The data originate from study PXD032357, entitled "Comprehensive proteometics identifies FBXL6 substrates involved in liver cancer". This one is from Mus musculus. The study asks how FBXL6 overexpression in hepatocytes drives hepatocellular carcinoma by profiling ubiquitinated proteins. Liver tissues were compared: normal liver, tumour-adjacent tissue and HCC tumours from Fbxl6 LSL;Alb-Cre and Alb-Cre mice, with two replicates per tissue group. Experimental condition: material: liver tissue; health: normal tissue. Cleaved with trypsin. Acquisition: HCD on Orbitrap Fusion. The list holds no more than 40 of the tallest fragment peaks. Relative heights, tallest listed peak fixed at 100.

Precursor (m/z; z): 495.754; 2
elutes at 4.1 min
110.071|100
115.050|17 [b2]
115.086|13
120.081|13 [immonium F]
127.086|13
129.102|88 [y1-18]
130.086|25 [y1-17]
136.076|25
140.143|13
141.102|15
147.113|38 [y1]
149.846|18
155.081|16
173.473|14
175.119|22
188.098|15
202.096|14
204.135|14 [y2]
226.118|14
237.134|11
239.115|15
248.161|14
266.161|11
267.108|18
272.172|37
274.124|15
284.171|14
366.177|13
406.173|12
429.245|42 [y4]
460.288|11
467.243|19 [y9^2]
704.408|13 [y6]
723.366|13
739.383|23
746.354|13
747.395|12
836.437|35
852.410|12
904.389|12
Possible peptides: {"GGGDFKPQGK": 0.99}
Chemical formula: C43H67N13O14
Monoisotopic mass: 989.4930 Da
Order not shown by the fragments: G3-D4, F5-K6, P7-Q8